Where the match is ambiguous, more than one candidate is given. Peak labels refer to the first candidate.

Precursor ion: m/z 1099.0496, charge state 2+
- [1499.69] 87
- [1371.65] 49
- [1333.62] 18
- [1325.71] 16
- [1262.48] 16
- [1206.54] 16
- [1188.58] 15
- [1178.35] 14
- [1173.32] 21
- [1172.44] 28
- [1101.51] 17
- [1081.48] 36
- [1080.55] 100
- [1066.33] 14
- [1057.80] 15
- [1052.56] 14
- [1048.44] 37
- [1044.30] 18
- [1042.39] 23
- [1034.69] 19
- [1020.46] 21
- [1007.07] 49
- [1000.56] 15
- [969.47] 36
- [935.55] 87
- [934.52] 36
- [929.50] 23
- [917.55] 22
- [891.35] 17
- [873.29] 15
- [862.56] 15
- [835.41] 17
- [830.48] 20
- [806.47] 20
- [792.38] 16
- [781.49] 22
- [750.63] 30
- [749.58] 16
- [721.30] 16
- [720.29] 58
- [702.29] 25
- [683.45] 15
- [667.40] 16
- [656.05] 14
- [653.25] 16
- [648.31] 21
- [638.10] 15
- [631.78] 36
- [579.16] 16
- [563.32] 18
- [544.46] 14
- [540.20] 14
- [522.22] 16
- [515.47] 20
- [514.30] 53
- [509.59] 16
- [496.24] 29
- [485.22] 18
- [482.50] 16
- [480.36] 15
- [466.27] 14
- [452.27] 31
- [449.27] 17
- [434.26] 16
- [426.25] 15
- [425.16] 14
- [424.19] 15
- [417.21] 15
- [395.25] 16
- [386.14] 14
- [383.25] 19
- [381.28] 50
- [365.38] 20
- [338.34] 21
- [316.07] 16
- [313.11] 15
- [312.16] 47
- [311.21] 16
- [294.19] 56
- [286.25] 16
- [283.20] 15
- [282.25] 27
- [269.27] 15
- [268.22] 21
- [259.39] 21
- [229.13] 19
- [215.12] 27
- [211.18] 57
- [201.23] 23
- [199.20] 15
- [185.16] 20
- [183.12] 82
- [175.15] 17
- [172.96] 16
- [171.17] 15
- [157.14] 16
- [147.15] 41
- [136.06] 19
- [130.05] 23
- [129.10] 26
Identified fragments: 147.15 (y1 +K), 294.19 (y2 +F), 381.28 (y3 +S), 452.27 (y4 +A), 702.29 (y6 +VE[Cation:Na]), 830.48 (y8 +GA), 929.50 (y9 +V), 1000.56 (y10 +A), 1101.51 (y11 +T), 1172.44 (y12 +A), 1499.69 (y15 +PTE), 750.63 (y15++), 1007.07 (y20++), 185.16 (b2 +LA), 282.25 (b3 +P), 395.25 (b4 +I), 496.24 (b5 +T), 129.10 (y1-H2O), 434.26 (y4-H2O), 157.14 (a2), 1173.32 (y12 isotope)
Possible identities:
#1 LAPITSDPTEATAVGAVEASFK with a sodium ion in place of a proton (+21.982 Da) (unlocalised) (confidence 90%)
Species: Homo sapiens

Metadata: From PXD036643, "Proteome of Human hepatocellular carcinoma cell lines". The sample analysed here came from Homo sapiens. Proteomic profiling of nine commonly used hepatocellular carcinoma cell lines, with each cell line's digest fractionated by high-pH reversed-phase chromatography into six fractions and analysed by data-dependent LC-MS/MS. The aim is a proteome overview of the cell lines and a spectral library for DIA quantification. The runs here are the six fractions of one replicate of the HCCLM3 cell line. Conditions of this sample: run type: fraction series; strain: HCCLM3; material: cultured cells; health: hepatocellular carcinoma; medium: DMEM with 10% fetal bovine serum; extract: whole-cell lysate tryptic peptides, high-pH reversed-phase fractionated; fraction: 4. Proteins were cut into peptides with trypsin. Instrument: Q Exactive HF, HCD. Expect fragment mass errors of up to 0.5 m/z.